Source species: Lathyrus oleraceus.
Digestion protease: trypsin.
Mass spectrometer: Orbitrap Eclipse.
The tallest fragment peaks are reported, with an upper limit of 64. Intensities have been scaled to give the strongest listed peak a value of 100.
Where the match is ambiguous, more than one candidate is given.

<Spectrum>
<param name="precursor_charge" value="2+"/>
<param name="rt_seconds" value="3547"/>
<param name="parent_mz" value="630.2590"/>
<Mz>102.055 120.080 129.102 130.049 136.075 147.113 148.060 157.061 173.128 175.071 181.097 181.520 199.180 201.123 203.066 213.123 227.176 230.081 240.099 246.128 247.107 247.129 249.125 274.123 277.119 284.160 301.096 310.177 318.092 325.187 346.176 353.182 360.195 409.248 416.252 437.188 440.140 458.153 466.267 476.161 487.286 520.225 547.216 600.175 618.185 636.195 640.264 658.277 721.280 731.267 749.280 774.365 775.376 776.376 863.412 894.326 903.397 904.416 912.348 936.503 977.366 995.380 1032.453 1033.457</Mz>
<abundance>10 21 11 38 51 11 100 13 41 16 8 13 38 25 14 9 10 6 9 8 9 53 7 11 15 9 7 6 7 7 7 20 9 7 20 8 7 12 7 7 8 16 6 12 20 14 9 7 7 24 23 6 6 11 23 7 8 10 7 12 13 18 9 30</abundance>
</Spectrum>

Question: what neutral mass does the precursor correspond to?
The neutral mass is 1258.503 Da, from (m/z − 1.00728) × 2.

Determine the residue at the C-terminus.
That is glutamate (E).

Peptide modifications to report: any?
Yes, it bears carbamidomethylation on C6.

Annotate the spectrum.
102.055: imm. E; 130.049: y1-H2O; 136.075: imm. Y; 148.060: y1; 173.128: int(TV-CO); 175.071: a2; 201.123: int(TV); 203.066: b2; 246.128: int(C(cam)L-CO); 247.129: y2; 274.123: int(C(cam)L); 318.092: b3; 437.188: int(C(cam)LY); 458.153: b5-H2O; 476.161: b5; 618.185: b6-H2O; 636.195: b6; 721.280: a7; 731.267: b7-H2O; 749.280: b7; 894.326: b8-H2O; 912.348: b8; 995.380: b9-H2O

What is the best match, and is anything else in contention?
SDDGTC(cam)LYTVE
Match confidence: 99%

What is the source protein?
Ribulose bisphosphate carboxylase/oxygenase activase, chloroplastic (KIW84_021309, A0A9D4Y8Q1, Pisum sativum), residues 467 to 477.